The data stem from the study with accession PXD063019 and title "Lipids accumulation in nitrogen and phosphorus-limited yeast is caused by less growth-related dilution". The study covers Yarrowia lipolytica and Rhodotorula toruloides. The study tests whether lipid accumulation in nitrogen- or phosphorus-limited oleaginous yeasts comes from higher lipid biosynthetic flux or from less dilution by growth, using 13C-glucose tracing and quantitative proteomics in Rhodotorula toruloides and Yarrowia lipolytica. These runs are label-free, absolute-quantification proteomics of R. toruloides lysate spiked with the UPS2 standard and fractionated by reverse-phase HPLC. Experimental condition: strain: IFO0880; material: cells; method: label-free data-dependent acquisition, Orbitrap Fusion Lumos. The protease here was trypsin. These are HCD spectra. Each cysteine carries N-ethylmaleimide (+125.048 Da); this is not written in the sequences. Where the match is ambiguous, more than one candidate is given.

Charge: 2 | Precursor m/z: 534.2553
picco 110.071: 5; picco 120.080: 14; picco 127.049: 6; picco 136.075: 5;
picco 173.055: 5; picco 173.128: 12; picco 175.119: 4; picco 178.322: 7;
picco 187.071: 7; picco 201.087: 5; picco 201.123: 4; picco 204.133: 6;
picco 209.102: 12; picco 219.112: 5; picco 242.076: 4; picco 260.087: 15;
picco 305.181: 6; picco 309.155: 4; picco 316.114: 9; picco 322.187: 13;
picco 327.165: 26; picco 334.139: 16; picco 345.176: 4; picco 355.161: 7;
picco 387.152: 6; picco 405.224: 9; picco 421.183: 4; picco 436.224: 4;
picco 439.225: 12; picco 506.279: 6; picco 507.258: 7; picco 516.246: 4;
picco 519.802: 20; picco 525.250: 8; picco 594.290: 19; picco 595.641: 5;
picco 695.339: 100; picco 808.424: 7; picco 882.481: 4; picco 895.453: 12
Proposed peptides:
1. GDSITSAMTGK (firm)
Molecular formula: C42H74N12O18S | Theoretical neutral mass: 1066.4965 Da | Mass error: -0.4 ppm | Explained intensity: 53% | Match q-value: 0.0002
Fragment assignments:
picco 110.071: 5 "?"; picco 120.080: 14 "?"; picco 127.049: 6 "?"; picco 136.075: 5 "?";
picco 173.055: 5 "b2"; picco 173.128: 12 "internal SI-CO"; picco 175.119: 4 "?"; picco 178.322: 7 "?";
picco 187.071: 7 "?"; picco 201.087: 5 "?"; picco 201.123: 4 "internal SI"; picco 204.133: 6 "y2";
picco 209.102: 12 "?"; picco 219.112: 5 "?"; picco 242.076: 4 "b3-H2O"; picco 260.087: 15 "b3";
picco 305.181: 6 "y3"; picco 309.155: 4 "?"; picco 316.114: 9 "?"; picco 322.187: 13 "?";
picco 327.165: 26 "?"; picco 334.139: 16 "?"; picco 345.176: 4 "?"; picco 355.161: 7 "b4-H2O";
picco 387.152: 6 "?"; picco 405.224: 9 "?"; picco 421.183: 4 "?"; picco 436.224: 4 "y4";
picco 439.225: 12 "y9-H2O++"; picco 506.279: 6 "?"; picco 507.258: 7 "y5"; picco 516.246: 4 "?";
picco 519.802: 20 "?"; picco 525.250: 8 "p-H2O++"; picco 594.290: 19 "y6"; picco 595.641: 5 "?";
picco 695.339: 100 "y7"; picco 808.424: 7 "y8"; picco 882.481: 4 "?"; picco 895.453: 12 "y9"